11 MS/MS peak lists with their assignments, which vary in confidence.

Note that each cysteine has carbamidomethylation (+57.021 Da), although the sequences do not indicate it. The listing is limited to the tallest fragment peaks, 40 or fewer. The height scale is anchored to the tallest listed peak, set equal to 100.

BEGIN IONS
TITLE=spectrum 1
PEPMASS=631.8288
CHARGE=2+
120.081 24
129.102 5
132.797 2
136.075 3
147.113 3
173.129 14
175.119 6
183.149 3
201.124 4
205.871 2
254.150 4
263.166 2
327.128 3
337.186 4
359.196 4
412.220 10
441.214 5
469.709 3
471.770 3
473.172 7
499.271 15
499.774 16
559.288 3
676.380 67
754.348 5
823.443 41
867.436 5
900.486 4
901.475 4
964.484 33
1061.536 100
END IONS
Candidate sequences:
1. SLPPLFTM(+15.99)PDK selected as M+1 (prob. 99%)
Measured neutral mass: 1261.643 Da (M+1 peak)
Interpreted peaks:
1061.536 → y9
964.484 → y8
120.081 → Imm-F
173.129 → a2
867.436 → y7
129.102 → y1-H2O
754.348 → y6
359.196 → y3
900.486 → y8-CH4SO
201.124 → b2
147.113 → y1

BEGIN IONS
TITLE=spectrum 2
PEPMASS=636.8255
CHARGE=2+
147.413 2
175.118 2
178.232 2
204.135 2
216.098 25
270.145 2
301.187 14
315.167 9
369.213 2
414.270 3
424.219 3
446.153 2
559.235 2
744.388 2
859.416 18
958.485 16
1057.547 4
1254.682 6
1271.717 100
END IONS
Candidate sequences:
1. TNVVN(+0.98)SQDLPGK (prob. 98%)
Precursor mass error: +0.6 ppm | Measured neutral mass: 1271.636 Da
Interpreted peaks:
216.098 → b2
859.416 → y8
958.485 → y9
301.187 → y3
315.167 → b3
1057.547 → y10
414.270 → y4
204.135 → y2
744.388 → y7
446.153 → internal-N(+0.98)SQD

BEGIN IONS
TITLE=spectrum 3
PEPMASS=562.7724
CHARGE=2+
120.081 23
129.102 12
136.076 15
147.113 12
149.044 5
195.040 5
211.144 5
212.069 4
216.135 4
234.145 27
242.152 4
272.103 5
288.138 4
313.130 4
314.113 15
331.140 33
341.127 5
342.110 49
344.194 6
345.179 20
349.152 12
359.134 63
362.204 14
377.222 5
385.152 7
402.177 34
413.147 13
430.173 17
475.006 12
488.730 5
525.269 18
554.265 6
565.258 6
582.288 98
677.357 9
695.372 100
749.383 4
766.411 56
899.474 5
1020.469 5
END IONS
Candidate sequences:
1. N(-17.03)NFALGYQSK (prob. 35%)
2. NN(-17.03)FALGYQSK (prob. 35%)
3. another sequence or form (prob. 30%)
Measured neutral mass: 1123.530 Da
Interpreted peaks, taking the likeliest candidate:
695.372 → y6
582.288 → y5
359.134 → b3
766.411 → y7
342.110 → b3-NH3
402.177 → a4
331.140 → a3
234.145 → y2
120.081 → Imm-F
345.179 → y3-NH3
525.269 → y4
430.173 → b4
136.076 → Imm-Y
362.204 → y3
413.147 → b4-NH3
349.152 → internal-GYQ
129.102 → y1-H2O
147.113 → y1
677.357 → y6-H2O
344.194 → y3-H2O
554.265 → precursor-NH3^2
565.258 → y5-NH3
195.040 → b2-NH3
341.127 → b3-H2O
749.383 → y7-NH3
242.152 → internal-ALG
216.135 → y2-H2O
212.069 → b2

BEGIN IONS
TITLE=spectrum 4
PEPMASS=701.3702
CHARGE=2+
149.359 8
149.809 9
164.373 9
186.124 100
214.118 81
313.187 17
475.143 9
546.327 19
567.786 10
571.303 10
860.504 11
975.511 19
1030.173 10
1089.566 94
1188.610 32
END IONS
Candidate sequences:
1. NVVNN(+0.98)NTVVQTAK (prob. 45%)
2. NVVNNN(+0.98)TVVQTAK (prob. 40%)
3. another sequence or form (prob. 15%)
Measured neutral mass: 1400.726 Da
Interpreted peaks, taking the likeliest candidate:
186.124 → a2
1089.566 → y10
214.118 → b2
1188.610 → y11
546.327 → y5
975.511 → y9
313.187 → b3

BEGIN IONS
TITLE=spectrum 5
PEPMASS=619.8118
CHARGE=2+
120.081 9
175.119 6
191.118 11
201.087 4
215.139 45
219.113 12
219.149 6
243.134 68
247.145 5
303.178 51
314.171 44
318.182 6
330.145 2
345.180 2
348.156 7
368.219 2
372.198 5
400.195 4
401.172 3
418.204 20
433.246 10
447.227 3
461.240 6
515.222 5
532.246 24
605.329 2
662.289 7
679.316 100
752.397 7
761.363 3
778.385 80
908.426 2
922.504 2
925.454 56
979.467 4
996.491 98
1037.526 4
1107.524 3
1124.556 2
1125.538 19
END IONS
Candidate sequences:
1. LEAFVFNN(+0.98)GAR (prob. 99%)
Precursor mass error: -0.1 ppm | Measured neutral mass: 1237.609 Da
Interpreted peaks:
679.316 → y6
996.491 → y9
778.385 → y7
243.134 → b2
925.454 → y8
303.178 → y3
215.139 → a2
314.171 → b3
532.246 → y5
418.204 → y4
1125.538 → y10
219.113 → internal-AF
191.118 → internal-AF-CO
433.246 → a4
120.081 → Imm-F
348.156 → internal-EAF
662.289 → y6-NH3
318.182 → internal-AFV
175.119 → y1
461.240 → b4
219.149 → internal-FV-CO
515.222 → y5-NH3
247.145 → internal-FV
979.467 → y9-NH3
400.195 → y4-H2O
201.087 → internal-EA
1107.524 → y10-H2O
447.227 → internal-EAFV
761.363 → y7-NH3
908.426 → y8-NH3
330.145 → internal-EAF-H2O

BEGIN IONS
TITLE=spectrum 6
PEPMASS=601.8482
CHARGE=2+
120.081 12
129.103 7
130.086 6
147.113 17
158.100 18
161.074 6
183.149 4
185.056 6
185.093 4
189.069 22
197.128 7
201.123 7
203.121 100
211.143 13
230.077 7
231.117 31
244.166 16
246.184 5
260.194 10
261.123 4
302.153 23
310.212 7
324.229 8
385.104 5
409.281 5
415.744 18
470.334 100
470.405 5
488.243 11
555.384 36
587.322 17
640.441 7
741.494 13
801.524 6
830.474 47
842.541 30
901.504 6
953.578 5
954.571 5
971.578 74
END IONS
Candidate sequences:
1. MVETTGIPLLK selected as M+1 (prob. 99%)
Measured neutral mass: 1201.682 Da (M+1 peak)
Interpreted peaks:
203.121 → a2
470.334 → y4
971.578 → y9
231.117 → b2
842.541 → y8
147.113 → y1
211.143 → internal-IP
741.494 → y7
260.194 → y2
324.229 → internal-IPL
640.441 → y6
129.103 → y1-H2O
130.086 → y1-NH3
953.578 → y9-H2O
183.149 → internal-IP-CO

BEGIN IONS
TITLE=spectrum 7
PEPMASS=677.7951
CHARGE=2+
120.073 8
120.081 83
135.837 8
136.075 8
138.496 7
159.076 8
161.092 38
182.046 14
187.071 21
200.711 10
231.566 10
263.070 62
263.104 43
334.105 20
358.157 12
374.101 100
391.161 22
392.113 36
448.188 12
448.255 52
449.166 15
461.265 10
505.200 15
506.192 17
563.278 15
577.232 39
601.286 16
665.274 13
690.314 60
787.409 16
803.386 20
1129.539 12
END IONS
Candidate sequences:
1. ADFDQLLEDM(+15.99)AA (prob. 99%)
Precursor mass error: -0.1 ppm | Measured neutral mass: 1353.576 Da
Interpreted peaks:
374.101 → internal-EDM(+15.99)-H2O
120.081 → Imm-F
690.314 → b6
577.232 → b5
161.092 → y2
392.113 → internal-EDM(+15.99)
391.161 → internal-FDQ
187.071 → b2
803.386 → b7
334.105 → internal-DM(+15.99)A
506.192 → internal-DFDQ
601.286 → y6-CH4SO
449.166 → b4
665.274 → y6
159.076 → a2

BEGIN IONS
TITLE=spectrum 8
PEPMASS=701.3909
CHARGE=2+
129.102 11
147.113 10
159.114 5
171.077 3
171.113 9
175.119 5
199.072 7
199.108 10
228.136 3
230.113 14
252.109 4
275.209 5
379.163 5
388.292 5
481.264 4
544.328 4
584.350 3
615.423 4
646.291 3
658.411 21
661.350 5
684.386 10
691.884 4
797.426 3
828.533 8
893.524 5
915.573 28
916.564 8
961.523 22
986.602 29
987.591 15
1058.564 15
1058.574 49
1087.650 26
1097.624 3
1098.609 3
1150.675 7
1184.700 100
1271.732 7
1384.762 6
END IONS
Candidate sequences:
1. ESPTASNVNILKK selected as M+1 (prob. 99%)
Measured neutral mass: 1400.767 Da (M+1 peak)
Interpreted peaks:
1184.700 → y11
986.602 → y9
915.573 → y8
1087.650 → y10
129.102 → y1-H2O
147.113 → y1
199.108 → internal-PT
171.113 → internal-PT-CO
828.533 → y7
199.072 → b2-H2O
1271.732 → y12
275.209 → y2
388.292 → y3
544.328 → y10^2
691.884 → precursor-H2O^2
615.423 → y5
228.136 → internal-NI

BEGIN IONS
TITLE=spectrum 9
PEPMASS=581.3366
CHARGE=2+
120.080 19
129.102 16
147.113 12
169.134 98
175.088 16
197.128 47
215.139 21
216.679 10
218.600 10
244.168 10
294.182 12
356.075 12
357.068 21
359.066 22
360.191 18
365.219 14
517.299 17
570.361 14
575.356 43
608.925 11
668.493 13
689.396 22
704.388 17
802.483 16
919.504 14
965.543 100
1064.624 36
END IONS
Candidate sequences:
1. PVYLNPIAFK (prob. 99%)
Precursor mass error: -0.6 ppm | Measured neutral mass: 1160.659 Da
Interpreted peaks:
965.543 → y8
169.134 → a2
197.128 → b2
575.356 → y5
1064.624 → y9
689.396 → y6
120.080 → Imm-F
360.191 → b3
802.483 → y7
129.102 → y1-H2O
365.219 → y3
147.113 → y1
294.182 → y2

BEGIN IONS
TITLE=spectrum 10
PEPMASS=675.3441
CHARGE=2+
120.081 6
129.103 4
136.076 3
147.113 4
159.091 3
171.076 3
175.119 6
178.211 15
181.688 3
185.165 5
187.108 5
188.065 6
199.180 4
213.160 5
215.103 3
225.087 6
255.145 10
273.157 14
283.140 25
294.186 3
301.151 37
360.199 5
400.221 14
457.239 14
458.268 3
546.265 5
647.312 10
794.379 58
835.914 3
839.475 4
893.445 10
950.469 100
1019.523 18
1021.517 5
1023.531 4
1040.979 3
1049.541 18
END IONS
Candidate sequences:
1. (+43.01)-GSLVGVFTADNAR (prob. 85%)
2. another sequence or form (prob. 15%)
Precursor mass error: +0.1 ppm | Measured neutral mass: 1348.674 Da
Interpreted peaks:
950.469 → y9
794.379 → y7
301.151 → b3
283.140 → b3-H2O
1049.541 → y10
400.221 → b4
273.157 → a3
457.239 → b5
647.312 → y6
893.445 → y8
175.119 → y1
120.081 → Imm-F
188.065 → b2
360.199 → y3
213.160 → internal-LV
185.165 → internal-LV-CO
546.265 → y5

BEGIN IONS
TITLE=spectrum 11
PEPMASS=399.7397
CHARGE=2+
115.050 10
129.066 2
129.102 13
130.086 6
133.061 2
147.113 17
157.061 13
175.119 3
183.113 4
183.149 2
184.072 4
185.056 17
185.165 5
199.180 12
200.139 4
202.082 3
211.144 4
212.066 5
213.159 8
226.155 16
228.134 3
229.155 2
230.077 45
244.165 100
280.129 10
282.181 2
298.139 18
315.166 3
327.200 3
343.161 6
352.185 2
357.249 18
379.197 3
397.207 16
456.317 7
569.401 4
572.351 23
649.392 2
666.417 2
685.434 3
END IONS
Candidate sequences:
1. N(+0.98)NIVIPK (prob. 55%)
2. NN(+0.98)IVIPK (prob. 40%)
Measured neutral mass: 797.465 Da
Interpreted peaks, taking the likeliest candidate:
244.165 → y2
230.077 → b2
357.249 → y3
147.113 → y1
226.155 → y2-H2O
129.102 → y1-H2O
213.159 → internal-IV
456.317 → y4
130.086 → y1-NH3
343.161 → b3
185.165 → internal-IV-CO
212.066 → b2-H2O
569.401 → y5
200.139 → internal-NI-CO
211.144 → internal-IP
202.082 → a2
327.200 → internal-NIV
315.166 → a3
228.134 → internal-NI
183.149 → internal-IP-CO
666.417 → y6-NH3

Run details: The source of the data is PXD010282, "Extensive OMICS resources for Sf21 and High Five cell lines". Species in the dataset: Spodoptera frugiperda and Trichoplusia ni. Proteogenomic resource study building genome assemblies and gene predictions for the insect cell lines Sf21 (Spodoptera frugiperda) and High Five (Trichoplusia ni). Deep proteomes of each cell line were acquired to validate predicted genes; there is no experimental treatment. The peptides come from proteins digested with trypsin. Multiply charged fragments may be listed at their singly charged m/z, since the data were charge-deconvoluted.